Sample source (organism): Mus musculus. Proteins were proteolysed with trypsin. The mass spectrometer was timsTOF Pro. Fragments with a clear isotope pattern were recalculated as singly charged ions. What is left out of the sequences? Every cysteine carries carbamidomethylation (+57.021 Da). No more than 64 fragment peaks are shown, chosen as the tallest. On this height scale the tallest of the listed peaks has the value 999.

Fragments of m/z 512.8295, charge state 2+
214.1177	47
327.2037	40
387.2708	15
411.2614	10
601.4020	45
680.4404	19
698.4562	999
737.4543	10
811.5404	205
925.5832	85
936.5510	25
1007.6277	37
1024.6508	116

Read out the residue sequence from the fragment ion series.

At charge 2+, a precursor m/z of 512.8295 gives a neutral mass of 1023.644 Da.

The y series goes from the C-terminus, and its starting value is water plus a proton (19.018):
y(n) 387.2708: +368.2530 = an unresolved gap
y(n) 601.4020: +214.1312 = a gap consistent with L/I + T
y(n) 698.4562: +97.0542 = P
y(n) 811.5404: +113.0842 = L/I
y(n) 925.5832: +114.0428 = N
MH+ - last y ion: 99.07 = V

With a proton (1.007) as the starting point, the b ladder from the N-terminus reads:
b2 214.1177: +213.1104 = a gap consistent with G + R, or N + V
b3 327.2037: +113.0860 = L/I
b(n) 737.4543: +410.2506 = an unresolved gap
Step from the final b ion to the whole peptide (MH+ - H2O): 269.19 = a gap consistent with L/I + R

From b 737.4543, y 387.2708 and the neutral mass: 99.07 = V

So far the sequence reads VNLP[214.1312]V[269.19], with masses in place of the unread parts. Leu and Ile weigh the same, so both are written L.

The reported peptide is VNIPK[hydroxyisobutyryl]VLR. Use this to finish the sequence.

K[hydroxyisobutyryl] weighs 214.132, for the gap of 214.1312.
LR weighs 269.185, for the gap of 269.19.
The peptide's calculated mass is 1023.644 Da.

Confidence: high, 90%
Peak identities: 387.2708 -> y3, 601.4020 -> y4, 698.4562 -> y5, 811.5404 -> y6, 925.5832 -> y7, 214.1177 -> b2, 327.2037 -> b3, 737.4543 -> b6, 1024.6508 -> p, 411.2614 -> internal-PK[hydroxyisobutyryl]V